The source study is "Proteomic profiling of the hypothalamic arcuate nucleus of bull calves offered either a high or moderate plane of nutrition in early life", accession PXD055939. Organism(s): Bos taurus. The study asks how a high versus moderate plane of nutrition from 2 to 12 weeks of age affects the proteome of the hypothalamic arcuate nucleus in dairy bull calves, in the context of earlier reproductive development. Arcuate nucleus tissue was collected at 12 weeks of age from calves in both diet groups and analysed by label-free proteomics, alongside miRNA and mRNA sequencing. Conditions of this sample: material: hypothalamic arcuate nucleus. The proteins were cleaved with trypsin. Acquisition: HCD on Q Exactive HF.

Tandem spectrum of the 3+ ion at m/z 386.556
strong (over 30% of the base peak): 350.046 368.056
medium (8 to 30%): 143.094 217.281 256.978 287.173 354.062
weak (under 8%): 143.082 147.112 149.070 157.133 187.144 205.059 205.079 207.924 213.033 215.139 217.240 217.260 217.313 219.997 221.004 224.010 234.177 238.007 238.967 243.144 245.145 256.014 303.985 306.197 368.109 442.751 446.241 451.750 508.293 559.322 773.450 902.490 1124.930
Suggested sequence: AALEEVERLK (prob. 90%)
PTMs: none
Elemental formula: C50H88N14O17
Theoretical neutral mass: 1156.6452 Da
Bond coverage: 4 of 9
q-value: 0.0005
Taxon: Bos taurus
Order not shown by the fragments: E5-L9
Identified fragments: 143.082: b(2) | 147.112: y(1) | 451.750: y(7)(2+) | 508.293: y(8)(2+) | 773.450: y(6) | 902.490: y(7)